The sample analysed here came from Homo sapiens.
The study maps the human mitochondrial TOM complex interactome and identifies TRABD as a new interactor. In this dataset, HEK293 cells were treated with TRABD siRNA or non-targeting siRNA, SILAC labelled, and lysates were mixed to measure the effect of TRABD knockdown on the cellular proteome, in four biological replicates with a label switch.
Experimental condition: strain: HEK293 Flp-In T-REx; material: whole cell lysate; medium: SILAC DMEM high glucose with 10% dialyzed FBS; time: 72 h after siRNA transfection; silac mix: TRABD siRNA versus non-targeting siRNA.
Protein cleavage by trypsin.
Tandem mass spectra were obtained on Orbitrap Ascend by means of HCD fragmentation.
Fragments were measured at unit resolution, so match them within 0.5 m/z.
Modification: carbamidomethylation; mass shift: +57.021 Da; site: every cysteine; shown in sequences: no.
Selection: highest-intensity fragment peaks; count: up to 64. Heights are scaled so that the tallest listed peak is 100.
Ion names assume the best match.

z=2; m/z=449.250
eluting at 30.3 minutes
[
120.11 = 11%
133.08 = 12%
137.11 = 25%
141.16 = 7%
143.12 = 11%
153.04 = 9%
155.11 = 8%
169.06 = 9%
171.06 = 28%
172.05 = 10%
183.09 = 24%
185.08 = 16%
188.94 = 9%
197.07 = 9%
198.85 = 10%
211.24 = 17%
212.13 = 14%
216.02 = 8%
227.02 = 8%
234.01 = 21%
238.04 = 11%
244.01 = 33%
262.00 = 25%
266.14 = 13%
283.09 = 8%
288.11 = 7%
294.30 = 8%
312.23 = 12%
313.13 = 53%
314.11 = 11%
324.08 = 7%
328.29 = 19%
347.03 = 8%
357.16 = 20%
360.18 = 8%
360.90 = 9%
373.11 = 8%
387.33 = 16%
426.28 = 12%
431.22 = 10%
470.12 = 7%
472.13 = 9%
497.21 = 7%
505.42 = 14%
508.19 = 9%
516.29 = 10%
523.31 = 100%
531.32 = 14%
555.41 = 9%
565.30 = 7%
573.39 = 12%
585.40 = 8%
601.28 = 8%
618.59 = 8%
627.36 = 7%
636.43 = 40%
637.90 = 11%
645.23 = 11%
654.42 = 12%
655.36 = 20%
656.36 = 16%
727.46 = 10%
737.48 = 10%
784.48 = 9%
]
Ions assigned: a1 133.08, y1-H2O 137.11, y1 155.11, y2 212.13, a2 234.01, b2-H2O 244.01, b2 262.00, y3 313.13, a3 347.03, b3-H2O 357.16, y7-H2O²⁺ 360.18, y4 426.28, b4 472.13, y5 523.31, b5 585.40, y6 636.43, y7 737.48
Match: CTLPLTGK[Label:13C(6)15N(2)]
How sure: confident, 99%
Modified residues: a heavy SILAC label on K8 | Elemental formula: C32[13C]6H68N8[15N]2O12S | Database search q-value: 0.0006 | Organism: Homo sapiens | Residues whose order the peaks leave open: none